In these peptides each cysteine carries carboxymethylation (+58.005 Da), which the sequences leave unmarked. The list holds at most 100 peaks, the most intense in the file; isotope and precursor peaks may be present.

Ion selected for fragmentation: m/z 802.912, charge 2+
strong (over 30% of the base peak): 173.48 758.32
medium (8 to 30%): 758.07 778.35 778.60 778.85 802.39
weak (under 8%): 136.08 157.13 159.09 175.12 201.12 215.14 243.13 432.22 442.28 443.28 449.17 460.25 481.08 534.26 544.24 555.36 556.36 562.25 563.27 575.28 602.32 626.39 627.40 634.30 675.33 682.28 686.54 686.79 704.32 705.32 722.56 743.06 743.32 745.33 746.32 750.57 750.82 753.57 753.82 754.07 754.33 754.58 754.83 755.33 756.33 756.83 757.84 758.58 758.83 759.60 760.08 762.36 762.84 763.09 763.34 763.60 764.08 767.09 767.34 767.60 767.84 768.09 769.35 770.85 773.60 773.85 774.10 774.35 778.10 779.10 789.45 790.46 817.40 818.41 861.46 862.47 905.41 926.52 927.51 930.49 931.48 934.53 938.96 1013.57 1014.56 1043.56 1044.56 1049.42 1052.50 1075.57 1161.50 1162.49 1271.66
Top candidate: FGEDLLLLEDQNAK [strong, 90%]
Elemental formula: C71H113N17O25 | Matched intensity: 9% | Backbone bonds with an ion: 8 of 13 | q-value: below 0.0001 | Observed mass: 1603.809 Da
Annotated peaks:
930.49 y8
817.40 y7
1043.56 y9
704.32 y6
1044.56 y9 isotope
575.28 y5
562.25 b5
818.41 y7 isotope
449.17 b4
675.33 b6
201.12 y2-NH3
460.25 y4
544.24 b5-H2O
1271.66 y11

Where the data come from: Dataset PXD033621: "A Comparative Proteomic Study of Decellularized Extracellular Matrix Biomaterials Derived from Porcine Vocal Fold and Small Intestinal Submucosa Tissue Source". This one is from Sus scrofa. Experimental condition: material: vocal fold; treatment: decellularized. The proteins were cleaved with trypsin. Instrument = Orbitrap Fusion.